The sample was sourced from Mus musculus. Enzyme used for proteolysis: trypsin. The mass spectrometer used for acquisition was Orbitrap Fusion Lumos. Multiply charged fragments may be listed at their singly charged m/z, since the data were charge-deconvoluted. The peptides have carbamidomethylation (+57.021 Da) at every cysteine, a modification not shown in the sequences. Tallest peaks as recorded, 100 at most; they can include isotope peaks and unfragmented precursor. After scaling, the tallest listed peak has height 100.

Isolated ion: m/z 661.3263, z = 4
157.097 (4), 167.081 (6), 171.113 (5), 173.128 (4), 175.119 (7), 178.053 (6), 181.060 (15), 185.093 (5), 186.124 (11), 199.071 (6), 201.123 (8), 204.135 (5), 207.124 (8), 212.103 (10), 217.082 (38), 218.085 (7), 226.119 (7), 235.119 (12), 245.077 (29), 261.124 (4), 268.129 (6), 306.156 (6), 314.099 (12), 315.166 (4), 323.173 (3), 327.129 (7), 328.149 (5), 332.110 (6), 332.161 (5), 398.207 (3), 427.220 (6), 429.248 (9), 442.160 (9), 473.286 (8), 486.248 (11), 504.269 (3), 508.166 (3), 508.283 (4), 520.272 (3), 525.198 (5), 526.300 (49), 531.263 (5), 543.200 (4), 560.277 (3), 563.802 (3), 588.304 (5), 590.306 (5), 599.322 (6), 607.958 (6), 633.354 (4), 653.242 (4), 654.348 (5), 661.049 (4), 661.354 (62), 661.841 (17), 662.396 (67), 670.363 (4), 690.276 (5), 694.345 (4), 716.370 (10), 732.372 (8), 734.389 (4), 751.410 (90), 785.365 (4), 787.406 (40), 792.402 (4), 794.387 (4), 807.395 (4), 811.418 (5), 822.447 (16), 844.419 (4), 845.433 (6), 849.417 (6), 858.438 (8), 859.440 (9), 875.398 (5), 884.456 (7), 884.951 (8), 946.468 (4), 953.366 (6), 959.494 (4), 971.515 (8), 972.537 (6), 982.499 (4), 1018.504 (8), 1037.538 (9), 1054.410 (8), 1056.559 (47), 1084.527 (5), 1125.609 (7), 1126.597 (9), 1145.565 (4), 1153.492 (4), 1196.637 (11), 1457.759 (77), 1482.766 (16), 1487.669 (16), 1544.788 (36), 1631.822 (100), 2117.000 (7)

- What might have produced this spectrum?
  - PNDDTFGKPSTPTEVPHAPGAPPQGK - 0.99

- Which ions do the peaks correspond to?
  y2-H2O 186.124 | y2 204.135 | b2 212.103 | internal-APG 226.119 | internal-PHA 306.156 | internal-DDT-H2O 314.099 | y3-NH3 315.166 | internal-PPQ 323.173 | b3 327.129 | internal-PTE 328.149 | internal-DDT 332.110 | internal-PTEV 427.220 | y4 429.248 | b4 442.160 | y11-NH3++ 520.272 | b5-H2O 525.198 | y5 526.300 | b5 543.200 | y7 654.348 | b6 690.276 | y22+++ 734.389 | y8 751.410 | b15-NH3++ 785.365 | y16++ 792.402 | y9 822.447 | b8 875.398 | y18++ 884.456 | y18++ iso1 884.951 | y10 959.494 | y11 1056.559 | y15 1482.766 | b14 1487.669 | b21 2117.000

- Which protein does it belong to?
  Doublesex- and mab-3-related transcription factor 1 (Dmrt1, Q9QZ59), residues 2 to 27 (other genes whose proteins hold it: 2).